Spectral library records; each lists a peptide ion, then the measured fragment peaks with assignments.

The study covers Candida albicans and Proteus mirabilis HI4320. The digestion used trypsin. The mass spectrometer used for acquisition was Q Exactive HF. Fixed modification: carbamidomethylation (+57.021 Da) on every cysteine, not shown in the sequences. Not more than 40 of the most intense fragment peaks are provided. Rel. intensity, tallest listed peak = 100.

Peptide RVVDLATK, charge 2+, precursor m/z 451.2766
(120.08,4)
(129.10,61) <y1-H2O>
(130.09,41) <y1-NH3>
(136.07,8)
(141.10,11)
(145.10,4) <internal AT-CO>
(147.11,37) <y1>
(157.10,19)
(157.11,4)
(158.09,5)
(169.10,5)
(169.13,6)
(173.09,5) <internal AT>
(175.12,21)
(185.09,12)
(197.13,5)
(211.15,8)
(230.15,10) <y2-H2O>
(248.16,23) <y2>
(288.20,16)
(302.82,6)
(319.20,5) <y3>
(327.25,4) <a3>
(398.29,8)
(417.24,7)
(432.28,6) <y4>
(453.25,15) <b4-NH3>
(470.27,100) <b4>
(546.29,9)
(566.33,4) <b5-NH3>
(583.36,45) <b5>
(626.40,24) <a6>
(647.33,24)
(654.39,34) <b6>
(700.37,6)
(711.42,7)
(718.37,39)
(727.45,13) <a7>
(737.43,5) <b7-H2O>
(755.44,5) <b7>
Match confidence: firm